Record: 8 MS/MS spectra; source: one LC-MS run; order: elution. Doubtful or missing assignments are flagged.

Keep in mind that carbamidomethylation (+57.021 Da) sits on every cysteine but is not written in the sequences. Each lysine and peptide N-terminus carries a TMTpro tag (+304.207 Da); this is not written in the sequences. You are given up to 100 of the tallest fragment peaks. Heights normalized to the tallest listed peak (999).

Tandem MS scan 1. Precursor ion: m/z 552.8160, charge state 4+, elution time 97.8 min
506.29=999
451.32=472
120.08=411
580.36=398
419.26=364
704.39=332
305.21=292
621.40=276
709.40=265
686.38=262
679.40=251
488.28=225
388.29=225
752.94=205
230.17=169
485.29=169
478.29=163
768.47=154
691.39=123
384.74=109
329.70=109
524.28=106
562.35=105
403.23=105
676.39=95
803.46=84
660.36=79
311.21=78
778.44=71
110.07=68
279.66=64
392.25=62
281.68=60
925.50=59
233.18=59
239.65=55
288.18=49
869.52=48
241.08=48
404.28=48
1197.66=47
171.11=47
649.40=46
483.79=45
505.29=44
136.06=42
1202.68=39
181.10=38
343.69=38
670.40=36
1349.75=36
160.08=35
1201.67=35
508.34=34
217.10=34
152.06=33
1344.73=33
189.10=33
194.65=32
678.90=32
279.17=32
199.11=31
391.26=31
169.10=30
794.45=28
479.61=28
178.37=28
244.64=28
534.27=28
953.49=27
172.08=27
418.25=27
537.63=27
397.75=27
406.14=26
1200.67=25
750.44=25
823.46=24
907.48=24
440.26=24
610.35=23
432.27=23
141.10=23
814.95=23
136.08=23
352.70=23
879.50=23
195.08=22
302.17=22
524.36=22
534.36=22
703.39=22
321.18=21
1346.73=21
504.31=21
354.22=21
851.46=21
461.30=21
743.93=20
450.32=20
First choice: NSPTFKS[Dehydrated]FEEK
Posterior probability: 90%
Theoretical neutral mass: 2207.2408 Da
Assigned peaks: 451.32 is y1 | 580.36 is y2 | 709.40 is y3 | 925.50 is y5 | 679.40 is y6²⁺ | 752.94 is y7²⁺ | 803.46 is y8²⁺ | 419.26 is b1 | 506.29 is b2 | 704.39 is b4 | 851.46 is b5 | 750.44 is b8²⁺ | 814.95 is b9²⁺ | 562.35 is y2-H2O | 281.68 is y2-H2O²⁺ | 691.39 is y3-H2O | 907.48 is y5-H2O | 670.40 is y6-H2O²⁺ | 743.93 is y7-H2O²⁺ | 794.45 is y8-H2O²⁺ | 488.28 is b2-H2O | 686.38 is b4-H2O | 391.26 is a1 | 478.29 is a2 | 676.39 is a4 | 823.46 is a5 | 171.11 is int PT-CO | 181.10 is int PT-H2O | 189.10 is int S[Dehydrated]F-CO | 199.11 is int PT | 217.10 is int S[Dehydrated]F | 649.40 is int FKS[Dehydrated] | 778.44 is int KS[Dehydrated]FE | 120.08 is F immonium | 305.21 is whole tag

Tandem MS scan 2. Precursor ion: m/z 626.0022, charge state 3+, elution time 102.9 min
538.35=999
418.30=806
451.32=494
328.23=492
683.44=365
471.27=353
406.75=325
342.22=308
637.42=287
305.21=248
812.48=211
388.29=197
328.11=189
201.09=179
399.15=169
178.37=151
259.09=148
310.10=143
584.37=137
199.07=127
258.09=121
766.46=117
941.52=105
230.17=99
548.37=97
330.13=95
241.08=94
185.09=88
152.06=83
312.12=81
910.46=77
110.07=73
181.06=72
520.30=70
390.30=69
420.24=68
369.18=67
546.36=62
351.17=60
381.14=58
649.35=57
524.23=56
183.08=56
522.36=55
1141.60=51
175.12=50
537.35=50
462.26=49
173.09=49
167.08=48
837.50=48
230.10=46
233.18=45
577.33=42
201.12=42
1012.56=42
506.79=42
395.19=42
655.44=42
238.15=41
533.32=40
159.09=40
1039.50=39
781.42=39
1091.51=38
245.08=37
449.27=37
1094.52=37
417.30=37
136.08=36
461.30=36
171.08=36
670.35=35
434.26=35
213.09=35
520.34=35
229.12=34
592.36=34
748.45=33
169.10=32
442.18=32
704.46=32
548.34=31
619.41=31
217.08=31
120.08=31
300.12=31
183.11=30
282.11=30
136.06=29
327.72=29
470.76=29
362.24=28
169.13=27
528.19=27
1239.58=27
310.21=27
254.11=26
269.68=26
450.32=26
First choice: LPS[Phospho]VEEAEVSK
Posterior probability: 99%
Theoretical neutral mass: 1874.9888 Da
Assigned peaks: 451.32 is y1 | 538.35 is y2 | 269.68 is y2²⁺ | 637.42 is y3 | 766.46 is y4 | 837.50 is y5 | 418.30 is b1 | 781.42 is b4 | 910.46 is b5 | 1039.50 is b6 | 1239.58 is b8 | 520.34 is y2-H2O | 619.41 is y3-H2O | 310.21 is y3-H2O²⁺ | 748.45 is y4-H2O | 584.37 is b3-H3PO4 | 683.44 is b4-H3PO4 | 812.48 is b5-H3PO4 | 941.52 is b6-H3PO4 | 1012.56 is b7-H3PO4 | 1141.60 is b8-H3PO4 | 390.30 is a1 | 312.12 is int EEA-H2O | 330.13 is int EEA | 305.21 is whole tag

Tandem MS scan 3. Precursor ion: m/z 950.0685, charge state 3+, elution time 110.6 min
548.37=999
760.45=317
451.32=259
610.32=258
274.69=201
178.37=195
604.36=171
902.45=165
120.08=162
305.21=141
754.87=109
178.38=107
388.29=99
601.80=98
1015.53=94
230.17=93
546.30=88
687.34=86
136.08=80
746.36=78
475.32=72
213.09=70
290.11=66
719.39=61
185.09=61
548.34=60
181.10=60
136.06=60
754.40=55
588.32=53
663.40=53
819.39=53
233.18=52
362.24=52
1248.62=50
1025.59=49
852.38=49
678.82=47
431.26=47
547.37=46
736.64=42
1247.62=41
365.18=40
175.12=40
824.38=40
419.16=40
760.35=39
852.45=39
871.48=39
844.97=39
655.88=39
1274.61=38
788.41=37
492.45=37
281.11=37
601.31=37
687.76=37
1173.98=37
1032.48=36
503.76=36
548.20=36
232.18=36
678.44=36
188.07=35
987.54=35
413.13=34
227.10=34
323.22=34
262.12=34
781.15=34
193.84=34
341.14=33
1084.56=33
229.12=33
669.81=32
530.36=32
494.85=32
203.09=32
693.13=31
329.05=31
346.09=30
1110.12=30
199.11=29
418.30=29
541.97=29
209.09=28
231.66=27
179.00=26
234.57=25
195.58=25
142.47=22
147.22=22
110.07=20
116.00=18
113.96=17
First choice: GLEDS[Phospho]NIS[Phospho]YGS[Phospho]YEEPDPK
Posterior probability: 50%
Alternative assignments: GLEDS[Phospho]NIS[Phospho]YGSY[Phospho]EEPDPK [10%]; GLEDS[Phospho]NISY[Phospho]GS[Phospho]YEEPDPK [10%]; GLEDS[Phospho]NIS[Phospho]Y[Phospho]GSYEEPDPK [10%]; another sequence or form [20%]
The peaks do not settle the modification site.
Assigned peaks (top candidate): 451.32 is y1 | 548.37 is y2 | 274.69 is y2²⁺ | 663.40 is y3 | 760.45 is y4 | 362.24 is b1 | 475.32 is b2 | 604.36 is b3 | 719.39 is b4 | 530.36 is y2-H2O | 871.48 is y5-H2O | 788.41 is b5-H3PO4 | 902.45 is b6-H3PO4 | 1015.53 is b7-H3PO4 | 136.08 is Y immonium | 305.21 is whole tag

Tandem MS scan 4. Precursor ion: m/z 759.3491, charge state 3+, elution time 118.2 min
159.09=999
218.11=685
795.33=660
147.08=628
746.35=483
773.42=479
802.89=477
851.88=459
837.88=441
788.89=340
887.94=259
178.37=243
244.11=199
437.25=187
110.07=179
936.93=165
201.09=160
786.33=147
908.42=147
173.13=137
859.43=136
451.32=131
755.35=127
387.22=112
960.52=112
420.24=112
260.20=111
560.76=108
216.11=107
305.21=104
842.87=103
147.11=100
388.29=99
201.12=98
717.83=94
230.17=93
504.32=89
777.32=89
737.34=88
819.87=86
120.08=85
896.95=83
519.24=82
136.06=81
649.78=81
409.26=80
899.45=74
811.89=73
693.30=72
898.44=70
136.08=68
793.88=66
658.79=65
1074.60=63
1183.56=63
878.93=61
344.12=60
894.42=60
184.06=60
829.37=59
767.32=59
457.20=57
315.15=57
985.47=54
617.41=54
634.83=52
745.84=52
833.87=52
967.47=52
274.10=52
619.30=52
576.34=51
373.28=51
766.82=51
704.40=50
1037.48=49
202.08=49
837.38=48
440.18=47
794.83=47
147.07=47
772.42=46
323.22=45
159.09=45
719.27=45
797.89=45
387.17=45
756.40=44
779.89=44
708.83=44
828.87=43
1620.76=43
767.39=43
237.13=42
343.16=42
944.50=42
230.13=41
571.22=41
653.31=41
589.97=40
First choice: DRQS[Phospho]PSTCSEGLLGWAQ
Posterior probability: 98%
Theoretical neutral mass: 2275.0265 Da
Assigned peaks: 147.08 is y1 | 218.11 is y2 | 420.24 is b1 | 576.34 is b2 | 704.40 is b3 | 658.79 is b8²⁺ | 766.82 is b10²⁺ | 795.33 is b11²⁺ | 851.88 is b12²⁺ | 908.42 is b13²⁺ | 936.93 is b14²⁺ | 201.09 is y2-NH3 | 387.17 is y3-NH3 | 773.42 is b4-H3PO4 | 387.22 is b4-H3PO4²⁺ | 1037.48 is b6-H2O | 519.24 is b6-H2O²⁺ | 649.78 is b8-H2O²⁺ | 653.31 is b9-H3PO4²⁺ | 693.30 is b9-H2O²⁺ | 717.83 is b10-H3PO4²⁺ | 746.35 is b11-H3PO4²⁺ | 786.33 is b11-H2O²⁺ | 802.89 is b12-H3PO4²⁺ | 842.87 is b12-H2O²⁺ | 859.43 is b13-H3PO4²⁺ | 887.94 is b14-H3PO4²⁺ | 216.11 is int GW-CO | 244.11 is int GW | 274.10 is int SEG | 315.15 is int GWA | 159.09 is W immonium | 305.21 is whole tag | 767.32 is b10²⁺ M+1

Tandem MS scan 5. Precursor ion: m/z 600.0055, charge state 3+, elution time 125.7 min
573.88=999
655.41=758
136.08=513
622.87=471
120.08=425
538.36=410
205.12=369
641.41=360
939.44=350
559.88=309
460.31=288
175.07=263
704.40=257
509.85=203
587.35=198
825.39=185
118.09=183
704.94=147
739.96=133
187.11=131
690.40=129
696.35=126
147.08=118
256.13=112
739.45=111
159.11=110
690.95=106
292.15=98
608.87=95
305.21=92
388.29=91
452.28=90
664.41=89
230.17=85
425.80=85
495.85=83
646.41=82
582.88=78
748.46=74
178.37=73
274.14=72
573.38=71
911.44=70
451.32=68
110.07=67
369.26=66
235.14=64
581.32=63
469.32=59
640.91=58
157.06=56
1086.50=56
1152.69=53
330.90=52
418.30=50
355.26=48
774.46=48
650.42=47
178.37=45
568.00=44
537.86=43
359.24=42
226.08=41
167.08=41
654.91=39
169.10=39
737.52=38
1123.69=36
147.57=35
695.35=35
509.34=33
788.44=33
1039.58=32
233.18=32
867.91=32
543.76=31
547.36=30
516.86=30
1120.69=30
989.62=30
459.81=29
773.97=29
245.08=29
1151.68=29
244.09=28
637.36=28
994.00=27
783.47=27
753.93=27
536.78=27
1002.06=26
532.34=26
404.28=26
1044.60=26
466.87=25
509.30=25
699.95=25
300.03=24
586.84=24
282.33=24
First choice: KLS[Phospho]VGAYVSSV
Posterior probability: 99%
Theoretical neutral mass: 1796.9934 Da
Assigned peaks: 118.09 is y1 | 205.12 is y2 | 292.15 is y3 | 737.52 is b1 | 369.26 is b1²⁺ | 425.80 is b2²⁺ | 509.30 is b3²⁺ | 587.35 is b5²⁺ | 622.87 is b6²⁺ | 704.40 is b7²⁺ | 753.93 is b8²⁺ | 187.11 is y2-H2O | 274.14 is y3-H2O | 460.31 is b3-H3PO4²⁺ | 509.85 is b4-H3PO4²⁺ | 538.36 is b5-H3PO4²⁺ | 573.88 is b6-H3PO4²⁺ | 655.41 is b7-H3PO4²⁺ | 704.94 is b8-H3PO4²⁺ | 748.46 is b9-H3PO4²⁺ | 788.44 is b9-H2O²⁺ | 147.08 is int SS-CO | 157.06 is int SS-H2O | 175.07 is int SS | 136.08 is Y immonium | 305.21 is whole tag

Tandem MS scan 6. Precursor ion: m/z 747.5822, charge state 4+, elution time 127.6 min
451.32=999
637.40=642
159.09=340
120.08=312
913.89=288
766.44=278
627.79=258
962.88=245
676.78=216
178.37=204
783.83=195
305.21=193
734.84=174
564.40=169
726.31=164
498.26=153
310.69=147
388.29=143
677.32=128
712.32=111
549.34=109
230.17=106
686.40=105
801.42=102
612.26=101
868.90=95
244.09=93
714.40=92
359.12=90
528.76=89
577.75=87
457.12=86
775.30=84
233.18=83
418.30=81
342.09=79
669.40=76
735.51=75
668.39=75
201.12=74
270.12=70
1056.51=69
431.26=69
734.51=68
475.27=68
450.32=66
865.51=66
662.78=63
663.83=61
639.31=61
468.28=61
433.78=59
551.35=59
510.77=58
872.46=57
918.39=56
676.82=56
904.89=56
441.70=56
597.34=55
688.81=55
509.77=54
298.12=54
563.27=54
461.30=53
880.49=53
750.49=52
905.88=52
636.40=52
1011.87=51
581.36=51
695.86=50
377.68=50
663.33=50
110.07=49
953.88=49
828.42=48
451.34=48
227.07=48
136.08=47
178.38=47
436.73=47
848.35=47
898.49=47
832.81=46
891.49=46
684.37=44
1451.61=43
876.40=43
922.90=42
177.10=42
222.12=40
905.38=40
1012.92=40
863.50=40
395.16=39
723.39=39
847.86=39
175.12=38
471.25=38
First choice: LMHDAS[Phospho]DS[Phospho]EVDQDDVVEWK with an M+1 precursor
Posterior probability: 99%
Theoretical neutral mass: 2985.3001 Da
Assigned peaks: 451.32 is y1 | 637.40 is y2 | 766.44 is y3 | 865.51 is y4 | 418.30 is b1 | 549.34 is b2 | 686.40 is b3 | 801.42 is b4 | 872.46 is b5 | 436.73 is b5²⁺ | 577.75 is b7²⁺ | 775.30 is b10²⁺ | 832.81 is b11²⁺ | 1011.87 is b14²⁺ | 310.69 is y2-NH3²⁺ | 668.39 is b3-H2O | 471.25 is b6-H3PO4²⁺ | 1056.51 is b7-H3PO4 | 528.76 is b7-H3PO4²⁺ | 612.26 is b8-H3PO4²⁺ | 676.78 is b9-H3PO4²⁺ | 1451.61 is b10-H3PO4 | 726.31 is b10-H3PO4²⁺ | 783.83 is b11-H3PO4²⁺ | 847.86 is b12-H3PO4²⁺ | 905.38 is b13-H3PO4²⁺ | 962.88 is b14-H3PO4²⁺ | 244.09 is int DQ | 359.12 is int DQD | 110.07 is H immonium | 159.09 is W immonium | 305.21 is whole tag | 669.40 is b3-H2O M+1 | 848.35 is b12-H3PO4²⁺ M+1 | 905.88 is b13-H3PO4²⁺ M+1

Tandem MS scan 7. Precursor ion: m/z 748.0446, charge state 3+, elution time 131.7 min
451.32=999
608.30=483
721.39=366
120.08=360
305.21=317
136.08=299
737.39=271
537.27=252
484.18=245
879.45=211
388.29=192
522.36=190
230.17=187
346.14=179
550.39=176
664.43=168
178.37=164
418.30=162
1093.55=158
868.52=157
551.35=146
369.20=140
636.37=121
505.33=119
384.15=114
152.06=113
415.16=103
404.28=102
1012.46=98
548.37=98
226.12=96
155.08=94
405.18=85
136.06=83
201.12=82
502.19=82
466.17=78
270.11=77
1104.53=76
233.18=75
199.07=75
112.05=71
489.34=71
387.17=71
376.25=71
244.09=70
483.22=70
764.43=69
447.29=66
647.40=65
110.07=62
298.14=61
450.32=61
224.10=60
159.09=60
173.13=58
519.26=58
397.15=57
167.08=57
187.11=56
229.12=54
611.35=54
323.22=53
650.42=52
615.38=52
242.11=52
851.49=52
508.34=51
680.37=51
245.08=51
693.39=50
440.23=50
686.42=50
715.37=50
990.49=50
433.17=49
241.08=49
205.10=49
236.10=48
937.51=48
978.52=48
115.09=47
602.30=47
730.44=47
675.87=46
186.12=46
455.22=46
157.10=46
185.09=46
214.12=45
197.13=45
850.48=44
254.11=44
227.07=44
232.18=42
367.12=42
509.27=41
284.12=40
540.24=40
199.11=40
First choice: ISMQDVDLSLGS[Phospho]CK with an M+1 precursor
Posterior probability: 98%
Theoretical neutral mass: 2240.1079 Da
Assigned peaks: 451.32 is y1 | 611.35 is y2 | 418.30 is b1 | 505.33 is b2 | 636.37 is b3 | 764.43 is b4 | 879.45 is b5 | 978.52 is b6 | 1093.55 is b7 | 680.37 is y3-H3PO4 | 737.39 is y4-H3PO4 | 369.20 is y4-H3PO4²⁺ | 850.48 is y5-H3PO4 | 937.51 is y6-H3PO4 | 305.21 is whole tag | 851.49 is y5-H3PO4 M+1

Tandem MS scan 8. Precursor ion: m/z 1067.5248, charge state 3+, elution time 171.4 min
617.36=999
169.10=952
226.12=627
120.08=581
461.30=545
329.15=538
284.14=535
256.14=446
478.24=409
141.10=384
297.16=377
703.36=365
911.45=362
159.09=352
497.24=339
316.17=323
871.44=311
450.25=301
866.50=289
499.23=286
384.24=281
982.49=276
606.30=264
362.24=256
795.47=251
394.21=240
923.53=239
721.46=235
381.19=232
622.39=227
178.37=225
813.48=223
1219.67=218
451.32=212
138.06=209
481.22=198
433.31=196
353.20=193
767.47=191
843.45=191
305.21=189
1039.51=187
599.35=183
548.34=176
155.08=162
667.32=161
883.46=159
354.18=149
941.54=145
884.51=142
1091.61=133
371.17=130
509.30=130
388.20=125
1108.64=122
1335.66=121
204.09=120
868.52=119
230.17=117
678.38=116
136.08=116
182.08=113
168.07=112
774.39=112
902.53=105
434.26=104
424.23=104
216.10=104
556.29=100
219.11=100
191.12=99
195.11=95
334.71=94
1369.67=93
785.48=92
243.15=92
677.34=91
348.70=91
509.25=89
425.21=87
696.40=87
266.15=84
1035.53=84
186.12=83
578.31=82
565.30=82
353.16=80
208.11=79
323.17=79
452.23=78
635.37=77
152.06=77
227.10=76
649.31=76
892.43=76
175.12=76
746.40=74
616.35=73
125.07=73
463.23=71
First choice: GVSS[Phospho]PVAGPAQPPPWPQPAPWSQPAFY
Posterior probability: 90%
Theoretical neutral mass: 3199.5493 Da
Assigned peaks: 182.08 is y1 | 329.15 is y2 | 497.24 is y4 | 362.24 is b1 | 461.30 is b2 | 548.34 is b3 | 911.45 is b6 | 982.49 is b7 | 1039.51 is b8 | 1335.66 is b11 | 617.36 is b4-H3PO4 | 813.48 is b6-H3PO4 | 884.51 is b7-H3PO4 | 941.54 is b8-H3PO4 | 433.31 is a2 | 883.46 is a6 | 226.12 is int AGP | 266.15 is int PAP | 297.16 is int PAQ | 316.17 is int PAF | 323.17 is int QPP | 353.16 is int PWS-H2O | 354.18 is int GPAQ | 371.17 is int PWS | 381.19 is int PPW | 394.21 is int PAQP | 452.23 is int PAPW | 478.24 is int PPPW | 499.23 is int PWSQ | 509.25 is int PWPQ | 606.30 is int PPWPQ | 667.32 is int PAPWSQ | 677.34 is int PWPQPA | 703.36 is int PPPWPQ | 120.08 is F immonium | 136.08 is Y immonium | 159.09 is W immonium | 305.21 is whole tag

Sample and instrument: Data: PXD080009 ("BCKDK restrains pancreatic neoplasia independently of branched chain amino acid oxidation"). Source species: Mus musculus. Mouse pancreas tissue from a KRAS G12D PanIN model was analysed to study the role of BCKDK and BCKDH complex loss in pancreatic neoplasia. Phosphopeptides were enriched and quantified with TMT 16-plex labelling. Recorded for this sample: material: pancreas tissue; extract: phosphopeptide enrichment (Fe-NTA). Digestion was done with trypsin. The instrument in this experiment was Orbitrap Fusion Lumos; ions were fragmented by HCD.